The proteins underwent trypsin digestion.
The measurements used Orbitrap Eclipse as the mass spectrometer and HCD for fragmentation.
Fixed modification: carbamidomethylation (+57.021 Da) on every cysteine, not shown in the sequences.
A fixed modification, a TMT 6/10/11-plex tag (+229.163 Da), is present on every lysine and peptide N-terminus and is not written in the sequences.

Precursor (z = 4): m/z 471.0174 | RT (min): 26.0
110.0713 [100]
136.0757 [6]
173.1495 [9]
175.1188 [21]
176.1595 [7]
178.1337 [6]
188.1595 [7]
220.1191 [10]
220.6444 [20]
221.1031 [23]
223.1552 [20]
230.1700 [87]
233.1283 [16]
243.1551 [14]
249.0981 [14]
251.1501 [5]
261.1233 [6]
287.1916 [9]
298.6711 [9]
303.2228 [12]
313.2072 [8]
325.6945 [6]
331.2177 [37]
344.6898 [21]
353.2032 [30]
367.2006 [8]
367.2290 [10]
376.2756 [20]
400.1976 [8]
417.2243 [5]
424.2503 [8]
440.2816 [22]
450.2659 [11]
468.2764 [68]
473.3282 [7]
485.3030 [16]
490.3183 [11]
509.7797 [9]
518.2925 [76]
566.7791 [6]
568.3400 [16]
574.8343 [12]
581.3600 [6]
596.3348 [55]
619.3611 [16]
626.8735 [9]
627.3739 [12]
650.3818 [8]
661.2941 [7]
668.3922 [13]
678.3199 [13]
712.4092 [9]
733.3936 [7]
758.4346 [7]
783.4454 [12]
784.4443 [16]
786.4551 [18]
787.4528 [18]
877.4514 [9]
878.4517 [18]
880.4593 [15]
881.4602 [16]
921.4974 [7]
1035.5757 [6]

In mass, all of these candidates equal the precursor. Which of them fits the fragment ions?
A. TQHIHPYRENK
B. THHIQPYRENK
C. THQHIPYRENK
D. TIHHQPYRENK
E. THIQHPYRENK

Chosen: C (THQHIPYRENK). For the b and y ions, the match counts are 8 for A, 7 for B, 12 for C, 7 for D and 8 for E.

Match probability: 99%
Ion assignments: 376.2756 = y1; 490.3183 = y2; 619.3611 = y3; 1035.5757 = y6; 518.2925 = y6++; 574.8343 = y7++; 331.2177 = b1; 468.2764 = b2; 596.3348 = b3; 298.6711 = b3++; 733.3936 = b4; 367.2006 = b4++; 758.4346 = y4-NH3; 921.4974 = y5-NH3; 509.7797 = y6-NH3++; 450.2659 = b2-H2O; 303.2228 = a1; 440.2816 = a2; 568.3400 = a3; 223.1552 = internal HI-CO; 233.1283 = internal PY-CO; 251.1501 = internal HI; 261.1233 = internal PY; 417.2243 = internal PYR; 110.0713 = Imm-H; 136.0757 = Imm-Y; 230.1700 = whole tag